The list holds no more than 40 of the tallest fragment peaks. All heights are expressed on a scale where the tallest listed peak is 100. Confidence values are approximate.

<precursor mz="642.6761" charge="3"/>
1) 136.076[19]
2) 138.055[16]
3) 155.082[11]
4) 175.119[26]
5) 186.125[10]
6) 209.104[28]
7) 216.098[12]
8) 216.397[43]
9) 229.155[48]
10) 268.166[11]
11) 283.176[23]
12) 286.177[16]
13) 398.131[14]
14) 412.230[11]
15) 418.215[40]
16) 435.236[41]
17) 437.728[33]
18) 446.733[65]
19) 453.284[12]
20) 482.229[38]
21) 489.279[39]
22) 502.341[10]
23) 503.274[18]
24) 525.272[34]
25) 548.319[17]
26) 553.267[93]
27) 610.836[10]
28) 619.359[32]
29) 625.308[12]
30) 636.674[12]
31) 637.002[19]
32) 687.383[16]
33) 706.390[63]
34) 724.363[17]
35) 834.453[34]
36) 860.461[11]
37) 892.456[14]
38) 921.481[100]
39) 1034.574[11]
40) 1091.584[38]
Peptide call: GRMHAPGKGISQSALPYR
Estimated confidence: 99%
Other possibilities: none close
Precursor error: +0.6 ppm
Intensity explained: 73%
Cleavages seen: 11 of 17
Protein match: Small ribosomal subunit protein uS15 (HERILL_LOCUS16036, A0A7R8V7W8)
Residues: 2-19
Species: Hermetia illucens
Neutral mass: 1925.006 Da
Residues the ladder does not order: G1-H4, P6-K8, P16-Y17
Annotation: 136.076 [immonium Y] | 155.082 [int. PG] | 175.119 [y1+] | 186.125 [int. GK] | 209.104 [int. HA] | 216.098 [int. SQ] | 283.176 [int. PGK] | 435.236 [y3+] | 437.728 [b9-H2O++] | 446.733 [b9++] | 453.284 [int. PGKGI] | 482.229 [b4+] | 503.274 [b10++] | 525.272 [a5+] | 548.319 [y4+] | 553.267 [b5+] | 619.359 [y5+] | 636.674 [prec-H2O+++] | 637.002 [prec-NH3+++] | 687.383 [y13++] | 706.390 [y6+] | 834.453 [y7+] | 892.456 [b9+] | 921.481 [y8+] | 1034.574 [y9+] | 1091.584 [y10+]

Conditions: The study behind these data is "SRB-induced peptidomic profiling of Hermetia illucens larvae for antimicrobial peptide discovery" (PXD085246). The sample analysed here came from Hermetia illucens. The sample: material: whole larvae; time: fifth-instar larvae, 24 h after challenge; treatment: untreated control; extract: 8 M urea lysate, ultrafiltration filtrate (peptides). Digestion: none; peptides measured without protease treatment. Acquisition: HCD on Q Exactive HF-X.